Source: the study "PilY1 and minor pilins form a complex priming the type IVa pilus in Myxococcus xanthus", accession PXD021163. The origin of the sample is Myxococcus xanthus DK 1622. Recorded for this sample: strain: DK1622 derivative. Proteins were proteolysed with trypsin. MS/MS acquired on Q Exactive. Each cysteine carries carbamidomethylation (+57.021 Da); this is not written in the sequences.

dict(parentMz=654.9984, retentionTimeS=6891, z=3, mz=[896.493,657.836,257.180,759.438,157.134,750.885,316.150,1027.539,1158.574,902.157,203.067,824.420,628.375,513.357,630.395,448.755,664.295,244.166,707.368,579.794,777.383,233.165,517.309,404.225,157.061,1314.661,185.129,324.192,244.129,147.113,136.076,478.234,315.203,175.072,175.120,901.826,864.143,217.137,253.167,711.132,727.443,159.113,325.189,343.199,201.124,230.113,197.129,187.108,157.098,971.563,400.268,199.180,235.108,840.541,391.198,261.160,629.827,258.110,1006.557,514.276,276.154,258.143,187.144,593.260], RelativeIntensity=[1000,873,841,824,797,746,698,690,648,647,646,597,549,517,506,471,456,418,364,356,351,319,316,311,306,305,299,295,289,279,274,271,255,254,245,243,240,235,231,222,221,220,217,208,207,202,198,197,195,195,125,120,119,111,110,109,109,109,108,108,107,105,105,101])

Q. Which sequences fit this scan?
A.
1) SDLFSVGVMMHELITGAR (confidence 0.99)

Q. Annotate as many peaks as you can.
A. 896.49 is y8; 657.84 is y12 2+; 759.44 is y7; 750.89 is y14 2+; 316.15 is b3; 1027.54 is y9; 1158.57 is y10; 203.07 is b2; 824.42 is y15 2+; 630.40 is y6; 448.76 is y8 2+; 707.37 is y13 2+; 579.79 is y10 2+; 233.17 is internal-LF-CO; 517.31 is y5; 404.23 is y4; 1314.66 is y12; 244.13 is internal-SVG; 175.07 is a2; 175.12 is y1; 159.11 is internal-SV-CO; 343.20 is internal-SVGV; 230.11 is internal-TGA; 187.11 is internal-SV; 157.10 is internal-VG; 235.11 is internal-FS; 391.20 is internal-FSVG; 261.16 is internal-LF; 514.28 is y9 2+

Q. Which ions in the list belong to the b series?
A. b2 and b3.